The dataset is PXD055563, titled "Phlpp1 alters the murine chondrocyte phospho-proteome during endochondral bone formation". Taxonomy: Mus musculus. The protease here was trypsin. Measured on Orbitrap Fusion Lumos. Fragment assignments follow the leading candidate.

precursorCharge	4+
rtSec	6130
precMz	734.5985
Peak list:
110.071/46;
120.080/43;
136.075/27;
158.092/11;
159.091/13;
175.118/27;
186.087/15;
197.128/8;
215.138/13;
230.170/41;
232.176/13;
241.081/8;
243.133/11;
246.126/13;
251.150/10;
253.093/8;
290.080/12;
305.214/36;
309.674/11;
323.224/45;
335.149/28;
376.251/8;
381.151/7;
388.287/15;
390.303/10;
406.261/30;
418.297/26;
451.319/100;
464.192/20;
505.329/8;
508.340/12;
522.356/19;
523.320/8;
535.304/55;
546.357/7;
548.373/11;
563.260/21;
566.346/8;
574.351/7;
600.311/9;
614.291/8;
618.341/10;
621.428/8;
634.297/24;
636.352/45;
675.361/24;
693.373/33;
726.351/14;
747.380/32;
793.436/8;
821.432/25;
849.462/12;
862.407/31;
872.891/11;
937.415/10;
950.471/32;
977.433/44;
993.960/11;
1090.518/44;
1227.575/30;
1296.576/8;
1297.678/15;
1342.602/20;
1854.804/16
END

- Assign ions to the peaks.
  y1+ at 175.12; y2+ at 335.15; y3+ at 464.19; y4+ at 563.26; y5+ at 634.30; y6+ at 747.38; y7+ at 862.41; y8+ at 977.43; y9+ at 1090.52; y10+ at 1227.58; y10++ at 614.29; y11+ at 1342.60; b1+ at 406.26; b2+ at 535.30; b3+ at 636.35; b4+ at 693.37; b5+ at 821.43; b6+ at 950.47; y1-NH3+ at 158.09; y15-H2O+ at 1854.80; b3-H2O+ at 618.34; b4-H2O+ at 675.36; a5+ at 793.44; int(GQ) at 186.09; int(EL-CO) at 215.14; int(EL) at 243.13; int(HL) at 251.15; int(DH) at 253.09; int(EC(cam)) at 290.08; int(QDH) at 381.15; immonium H at 110.07; whole tag at 305.21

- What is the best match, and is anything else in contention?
    (tmtpro)-TETGQELEC(cam)LQDHLDDLAVEC(cam)R, almost certain, 99%

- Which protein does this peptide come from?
  Golgi apparatus protein 1 (Glg1, Q61543), residues 647 to 668.

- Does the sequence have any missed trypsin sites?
  No.